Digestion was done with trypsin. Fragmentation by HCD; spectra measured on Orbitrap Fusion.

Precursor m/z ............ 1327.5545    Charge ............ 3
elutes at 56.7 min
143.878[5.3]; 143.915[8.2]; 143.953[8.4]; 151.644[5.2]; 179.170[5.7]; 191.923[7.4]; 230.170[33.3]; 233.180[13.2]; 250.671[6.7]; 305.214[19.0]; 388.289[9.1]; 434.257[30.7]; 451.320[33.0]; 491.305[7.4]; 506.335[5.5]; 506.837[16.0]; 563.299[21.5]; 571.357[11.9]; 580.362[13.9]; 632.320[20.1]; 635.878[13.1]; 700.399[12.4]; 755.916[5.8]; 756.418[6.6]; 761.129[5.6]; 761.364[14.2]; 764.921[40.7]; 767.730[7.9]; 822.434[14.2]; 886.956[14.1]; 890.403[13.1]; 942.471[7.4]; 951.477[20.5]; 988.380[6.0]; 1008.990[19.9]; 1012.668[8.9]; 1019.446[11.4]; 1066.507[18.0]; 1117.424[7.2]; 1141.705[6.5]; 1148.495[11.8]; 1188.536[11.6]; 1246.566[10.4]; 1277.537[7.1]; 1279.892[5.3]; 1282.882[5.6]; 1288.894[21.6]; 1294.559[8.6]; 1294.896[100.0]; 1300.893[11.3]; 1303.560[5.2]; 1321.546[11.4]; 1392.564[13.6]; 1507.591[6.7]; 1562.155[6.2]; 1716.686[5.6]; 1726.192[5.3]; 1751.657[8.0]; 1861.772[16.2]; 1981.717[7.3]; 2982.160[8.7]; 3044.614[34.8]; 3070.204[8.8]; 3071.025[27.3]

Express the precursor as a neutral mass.
3979.642 Da, where the mass equals 3 times (m/z − 1.00728).

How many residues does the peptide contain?
Residues: 24.

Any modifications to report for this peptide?
Yes: a TMTpro tag on the N-terminus, phosphorylation on S3, a TMTpro tag on K22 and a TMTpro tag on K24.

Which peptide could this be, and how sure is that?
(+304.21)-EES(+79.97)EEEEEDDEDDDEEDEEEEK(+304.21)EK(+304.21) (0.99)

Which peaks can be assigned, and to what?
1294.896 prec-H3PO4+++ | 764.921 y7++ | 451.320 y1 | 434.257 b1 | 563.299 b2 | 951.477 y10++ | 632.320 b3-H3PO4 | 1008.990 y11++ | 305.214 tag ion | 1066.507 y12++ | 506.837 y3++ | 822.434 y8++ | 761.364 b4-H3PO4 | 886.956 y9++ | 580.362 y2 | 1392.564 b9-H3PO4 | 890.403 b5-H3PO4 | 635.878 y5++ | 700.399 y6++ | 571.357 y4++ | 1148.495 b7-H3PO4 | 1188.536 y14++ | 1019.446 b6-H3PO4 | 1321.546 prec-H2O+++ | 1012.668 y3 | 1294.559 y16-H2O++ | 1751.657 b12-H3PO4 | 942.471 y10-H2O++ | 1981.717 b14-H3PO4 | 1117.424 b6 | 1277.537 b8-H3PO4 | 1507.591 b10-H3PO4 | 756.418 y7-H2O++ 13C | 1141.705 y4 | 988.380 b5 | 755.916 y7-H2O++ | 1716.686 b23-H3PO4++ | 1303.560 y16++

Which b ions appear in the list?
b1, b2, b5 and b6.

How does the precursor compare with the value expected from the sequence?
m/z (calc) = 1327.5476; error = +5.2 ppm.

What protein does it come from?
Protein DEK (Dek, Q7TNV0), residues 31 to 54.